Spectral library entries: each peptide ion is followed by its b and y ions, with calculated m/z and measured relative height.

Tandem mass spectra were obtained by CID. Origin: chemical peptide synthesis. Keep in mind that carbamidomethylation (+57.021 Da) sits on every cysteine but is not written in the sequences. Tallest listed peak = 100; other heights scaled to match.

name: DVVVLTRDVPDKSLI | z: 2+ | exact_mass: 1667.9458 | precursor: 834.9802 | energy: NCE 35
M/Z|Relative intensity|annotation
314.171|4|b3
332.218|1|y3
392.240|1|b7^2
413.239|4|b4
460.313|7|y4
521.798|1|y9^2
526.324|2|b5
547.814|1|b10^2
572.322|1|y10^2
575.340|2|y5
605.327|3|b11^2
627.371|1|b6
628.864|2|y11^2
669.375|1|b12^2
672.393|40|y6
678.398|3|y12^2
712.891|18|b13^2
727.932|5|y13^2
769.433|13|b14^2
771.461|14|y7
777.467|6|y14^2
783.472|6|b7
886.488|2|y8
898.499|19|b8
997.568|100|b9
1042.589|3|y9
1094.620|1|b10
1143.637|4|y10
1209.647|10|b11
1256.721|5|y11
1337.742|7|b12
1355.789|2|y12

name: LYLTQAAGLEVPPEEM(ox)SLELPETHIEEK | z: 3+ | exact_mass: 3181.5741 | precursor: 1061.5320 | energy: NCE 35
M/Z|Relative intensity|annotation
328.174|1|y5^2
390.239|2|b3
405.198|2|y3
443.219|1|y7^2
491.286|6|b4
491.746|6|y8^2
518.282|3|y4
548.288|5|y9^2
619.345|7|b5
655.341|6|y5
669.351|1|y11^2
690.382|10|b6
756.389|5|y6
761.419|17|b7
786.385|4|y13^2
818.441|18|b8
850.906|1|y14^2
885.431|3|y7
915.427|9|y15^2
931.525|38|b9
963.954|12|y16^2
982.484|45|y8
1095.568|16|y9
1159.636|100|b11
1224.611|14|y10
1256.688|3|b12
1337.695|1|y11
1353.741|1|b13
1389.699|1|b25^2
1424.727|2|y12
1453.721|6|y26^2
1454.220|18|b26^2
1482.784|1|b14
1535.252|1|y27^2
1571.762|1|y13
1611.826|1|b15
1700.805|1|y14
1758.862|1|b16
1829.847|1|y15
1845.894|1|b17
1926.900|1|y16
1958.978|1|b18

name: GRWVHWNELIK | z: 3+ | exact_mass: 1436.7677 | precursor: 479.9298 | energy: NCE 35
M/Z|Relative intensity|annotation
147.113|9|y1
187.144|2|y3^2
260.197|5|y2
318.672|32|b5^2
373.281|8|y3
400.209|6|b3
401.727|11|y6^2
411.712|19|b6^2
468.733|13|b7^2
470.256|31|y7^2
499.278|16|b4
502.324|3|y4
533.254|69|b8^2
589.796|100|b9^2
612.830|2|y9^2
616.366|18|y5
636.336|26|b5
646.338|53|b10^2
802.446|35|y6
822.416|4|b6
936.459|1|b7
939.505|1|y7
1065.501|1|b8
1178.585|2|b9
1224.652|1|y9

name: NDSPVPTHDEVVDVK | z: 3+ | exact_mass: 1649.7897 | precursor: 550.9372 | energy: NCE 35
M/Z|Relative intensity|annotation
181.108|1|y3^2
230.077|28|b2
246.181|19|y2
280.176|1|y5^2
317.109|11|b3
344.697|1|y6^2
361.208|1|y3
402.211|1|y7^2
414.162|1|b4
424.698|1|b8^2
460.277|1|y4
470.740|1|y8^2
482.212|1|b9^2
513.230|5|b5
521.264|1|y9^2
546.733|1|b10^2
559.345|1|y5
596.267|2|b11^2
610.283|1|b6
619.325|5|y11^2
645.802|1|b12^2
667.851|100|y12^2
688.388|1|y6
703.315|18|b13^2
711.331|78|b7
711.367|78|y13^2
752.849|1|b14^2
768.881|8|y14^2
803.415|1|y7
848.390|1|b8
940.473|1|y8
963.417|1|b9
1041.521|1|y9
1092.459|1|b10
1138.574|2|y10
1191.528|1|b11

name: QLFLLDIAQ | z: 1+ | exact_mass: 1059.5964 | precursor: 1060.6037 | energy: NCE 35
M/Z|Relative intensity|annotation
331.198|1|y3
389.218|5|b3
446.225|1|y4
502.302|7|b4
559.309|5|y5
615.386|18|b5
672.393|7|y6
730.413|63|b6
819.461|11|y7
843.497|100|b7
914.535|99|b8
932.545|1|y8

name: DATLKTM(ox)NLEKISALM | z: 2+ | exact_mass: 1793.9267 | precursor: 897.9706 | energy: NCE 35
M/Z|Relative intensity|annotation
263.142|1|y2
288.119|4|b3
334.180|2|y3
401.203|7|b4
421.212|4|y4
446.216|3|b8^2
509.784|2|y9^2
529.298|6|b5
534.296|8|y5
567.279|6|b10^2
583.301|28|y10^2
630.346|8|b6
631.326|8|b11^2
662.391|12|y6
687.869|17|b12^2
697.873|9|y12^2
731.385|94|b13^2
754.415|10|y13^2
766.903|48|b14^2
777.381|17|b7
791.433|24|y7
804.939|12|y14^2
823.445|100|b15^2
840.457|43|y15^2
891.424|1|b8
904.517|2|y8
1004.508|16|b9
1018.560|9|y9
1133.551|25|b10
1165.596|4|y10
1261.646|11|b11
1266.643|14|y11
1374.730|9|b12
1394.738|5|y12
1461.762|3|b13
1507.822|1|y13
1532.799|4|b14

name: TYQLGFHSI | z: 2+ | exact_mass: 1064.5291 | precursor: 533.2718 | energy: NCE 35
M/Z|Relative intensity|annotation
219.134|5|y2
252.134|1|y4^2
265.118|39|b2
280.645|1|y5^2
337.187|1|y6^2
356.193|37|y3
393.177|48|b3
401.216|30|y7^2
424.208|2|b7^2
467.725|13|b8^2
482.748|9|y8^2
503.261|19|y4
506.261|41|b4
560.283|90|y5
563.282|7|b5
673.367|71|y6
710.351|24|b6
801.425|100|y7
847.410|9|b7
934.442|3|b8
964.489|1|y8

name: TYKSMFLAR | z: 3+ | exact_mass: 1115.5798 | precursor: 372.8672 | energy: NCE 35
M/Z|Relative intensity|annotation
123.582|1|y2^2
175.119|5|y1
180.124|11|y3^2
197.110|1|b3^2
240.626|1|b4^2
246.156|59|y2
253.658|22|y4^2
265.118|10|b2
306.147|6|b5^2
319.178|4|y5^2
359.240|100|y3
362.694|2|y6^2
379.681|6|b6^2
393.213|2|b3
426.742|65|y7^2
436.223|10|b7^2
480.245|3|b4
506.309|33|y4
508.273|36|y8^2
611.286|16|b5
637.349|1|y5
724.381|3|y6
758.354|15|b6
871.438|1|b7